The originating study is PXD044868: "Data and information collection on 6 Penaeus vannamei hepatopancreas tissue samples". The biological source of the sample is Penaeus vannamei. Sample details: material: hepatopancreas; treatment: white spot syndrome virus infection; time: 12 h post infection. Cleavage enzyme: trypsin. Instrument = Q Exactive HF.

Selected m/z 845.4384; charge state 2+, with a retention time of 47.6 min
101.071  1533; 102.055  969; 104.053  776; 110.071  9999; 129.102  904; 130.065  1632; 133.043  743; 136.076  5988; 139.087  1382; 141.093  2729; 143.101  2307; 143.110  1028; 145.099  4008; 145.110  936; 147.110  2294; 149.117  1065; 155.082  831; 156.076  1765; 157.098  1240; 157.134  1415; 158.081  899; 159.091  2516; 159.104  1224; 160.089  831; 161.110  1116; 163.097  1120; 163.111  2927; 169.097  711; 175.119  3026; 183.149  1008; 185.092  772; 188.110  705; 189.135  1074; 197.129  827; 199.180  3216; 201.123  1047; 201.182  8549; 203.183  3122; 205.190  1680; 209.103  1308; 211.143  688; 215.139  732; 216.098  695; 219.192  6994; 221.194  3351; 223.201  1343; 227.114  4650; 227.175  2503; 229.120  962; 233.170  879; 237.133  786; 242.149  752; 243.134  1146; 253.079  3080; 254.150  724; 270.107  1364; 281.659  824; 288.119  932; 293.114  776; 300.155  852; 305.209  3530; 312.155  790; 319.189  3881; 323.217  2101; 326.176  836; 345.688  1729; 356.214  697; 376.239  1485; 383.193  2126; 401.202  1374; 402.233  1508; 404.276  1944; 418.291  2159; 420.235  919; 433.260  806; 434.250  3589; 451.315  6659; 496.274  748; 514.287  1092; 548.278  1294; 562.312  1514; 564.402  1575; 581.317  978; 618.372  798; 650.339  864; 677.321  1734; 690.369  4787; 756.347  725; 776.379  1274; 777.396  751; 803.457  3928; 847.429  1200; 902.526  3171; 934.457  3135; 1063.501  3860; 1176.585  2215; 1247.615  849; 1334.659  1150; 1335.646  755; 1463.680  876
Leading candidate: ILESAIESAVETASNR [0.99]
PTMs: none; Elemental formula: C70H120N20O28; Calculated mass: 1688.8581 Da; Bond coverage: 10 of 15; From protein: Putative serine/threonine-protein kinase 10 isoform X1 (C7M84_021465, A0A423S9N9); Position in protein: 591-606; Protein's organism: Penaeus vannamei; Measured neutral mass: 1688.862 Da; Stretches of unproven order: A9-V10, T12-N15
Interpreted peaks:
102.055: imm. E
175.119: y1
199.180: a2
227.175: b2
356.214: b3
496.274: b5-H2O
514.287: b5
548.278: y5
677.321: y6
847.429: y8
934.457: y9
1063.501: y10
1176.585: y11
1247.615: y12
1334.659: y13